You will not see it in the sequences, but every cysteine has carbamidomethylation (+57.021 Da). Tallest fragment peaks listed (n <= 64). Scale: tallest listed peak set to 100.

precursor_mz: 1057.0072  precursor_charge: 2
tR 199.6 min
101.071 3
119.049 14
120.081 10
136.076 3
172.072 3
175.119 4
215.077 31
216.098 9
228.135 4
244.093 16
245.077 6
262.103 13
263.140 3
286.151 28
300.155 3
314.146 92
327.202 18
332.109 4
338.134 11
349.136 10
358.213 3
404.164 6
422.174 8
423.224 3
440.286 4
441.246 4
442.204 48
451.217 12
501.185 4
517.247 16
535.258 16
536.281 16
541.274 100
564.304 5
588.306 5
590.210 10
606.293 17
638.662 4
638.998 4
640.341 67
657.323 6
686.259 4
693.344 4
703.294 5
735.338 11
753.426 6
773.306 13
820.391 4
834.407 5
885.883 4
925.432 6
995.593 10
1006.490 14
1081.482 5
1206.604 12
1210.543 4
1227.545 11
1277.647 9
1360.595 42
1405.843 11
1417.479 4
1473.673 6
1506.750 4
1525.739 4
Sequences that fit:
1. [Carbamyl]-GNVQVVIPFLTESYSSSQD, very high
Modifications: carbamylation on the N-terminus
Formula: C92H141N23O34
Mass error: -0.6 ppm
Bond coverage: 9 of 18
Protein's organism: Homo sapiens
Order not shown by the fragments: G1-N2, P8-S13, Y14-S16, Q18-D19
Interpreted peaks: 101.071 is imm Q; 120.081 is imm F; 136.076 is imm Y; 215.077 is b2; 216.098 is int(SQ); 228.135 is int(VQ); 244.093 is y2-H2O; 245.077 is y2-NH3; 262.103 is y2; 286.151 is a3; 314.146 is b3; 327.202 is int(VQV); 332.109 is y3-NH3; 338.134 is int(SYS); 349.136 is y3; 358.213 is int(IPF); 440.286 is int(QVVI); 441.246 is int(NVQV); 442.204 is b4; 541.274 is b5; 588.306 is int(PFLTE); 640.341 is b6; 686.259 is y6; 753.426 is b7; 1360.595 is y12; 1473.673 is y13

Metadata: Sample species: Homo sapiens. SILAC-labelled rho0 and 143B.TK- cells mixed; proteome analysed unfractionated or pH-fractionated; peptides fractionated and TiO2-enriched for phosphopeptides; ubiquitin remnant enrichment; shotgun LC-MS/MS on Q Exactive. The sample: material: cells; strain: 143B.TK- and its rho0 derivative (mixed); method: SILAC labelling, Q Exactive; silac mix: rho0 cells versus parental 143B.TK- cells. The method of fragmentation was HCD.